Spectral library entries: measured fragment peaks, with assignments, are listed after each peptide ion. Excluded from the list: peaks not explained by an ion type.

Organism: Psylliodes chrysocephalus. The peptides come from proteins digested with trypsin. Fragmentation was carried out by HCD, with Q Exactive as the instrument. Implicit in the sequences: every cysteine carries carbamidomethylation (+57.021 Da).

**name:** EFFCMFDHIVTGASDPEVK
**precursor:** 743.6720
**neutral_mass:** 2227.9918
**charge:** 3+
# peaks
(201.12,15) (int. VT);(227.10,15) (int. PE);(246.18,25) (y2);(249.12,67) (a2);(259.11,15) (b2-H2O)
(277.12,35) (b2);(308.11,10) (int. FC);(326.17,12) (int. PEV);(400.16,9) (int. FDH);(406.18,15) (b3-H2O)
(472.28,100) (y4);(566.21,10) (b4-H2O);(674.34,15) (y6);(745.37,12) (y7);(802.39,32) (y8)
(823.40,16) (y15++);(903.43,70) (y9);(976.95,20) (y17++);(1002.51,32) (y10);(1096.40,11) (b8-H2O)
(1209.49,11) (b9-H2O)
END
Est. probability: 0.99